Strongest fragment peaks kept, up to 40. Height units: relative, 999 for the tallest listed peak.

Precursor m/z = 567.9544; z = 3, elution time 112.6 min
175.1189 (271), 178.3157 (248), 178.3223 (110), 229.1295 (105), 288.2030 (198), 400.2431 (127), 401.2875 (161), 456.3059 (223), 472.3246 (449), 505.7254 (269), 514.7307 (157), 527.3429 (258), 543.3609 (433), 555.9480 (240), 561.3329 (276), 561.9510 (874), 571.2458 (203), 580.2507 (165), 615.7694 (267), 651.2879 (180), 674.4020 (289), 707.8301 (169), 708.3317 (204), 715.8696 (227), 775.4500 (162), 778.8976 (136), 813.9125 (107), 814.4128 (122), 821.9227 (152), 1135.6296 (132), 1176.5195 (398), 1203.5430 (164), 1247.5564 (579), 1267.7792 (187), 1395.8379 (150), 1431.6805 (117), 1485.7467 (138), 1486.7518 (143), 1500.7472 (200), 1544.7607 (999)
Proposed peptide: EAAPEAAADTTMAALLR
Chance of being right: 99%
Modifications: none
Formula: C71H120N20O26S
Precursor mass error: +0.6 ppm
Share of listed intensity explained: 61%
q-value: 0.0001
Neutral mass: 1700.841 Da
Ion assignments:
175.1189 → y(1)
288.2030 → y(2)
401.2875 → y(3)
456.3059 → z(4)
472.3246 → y(4)
527.3429 → z(5)
543.3609 → y(5)
561.9510 → precursor-H2O+++
674.4020 → y(6)
715.8696 → y(14)++
775.4500 → y(7)
778.8976 → z(16)++
1176.5195 → c(12)
1247.5564 → c(13)
1431.6805 → c(15)
1485.7467 → z(15)
1486.7518 → z(15)+H
1544.7607 → c(16)

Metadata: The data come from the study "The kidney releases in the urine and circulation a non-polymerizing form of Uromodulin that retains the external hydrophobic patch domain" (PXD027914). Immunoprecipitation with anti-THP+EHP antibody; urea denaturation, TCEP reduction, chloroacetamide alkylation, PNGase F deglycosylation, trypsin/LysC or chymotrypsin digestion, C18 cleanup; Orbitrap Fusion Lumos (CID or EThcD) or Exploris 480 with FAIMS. Proteolytic enzyme: trypsin. Fragmentation method: EThcD.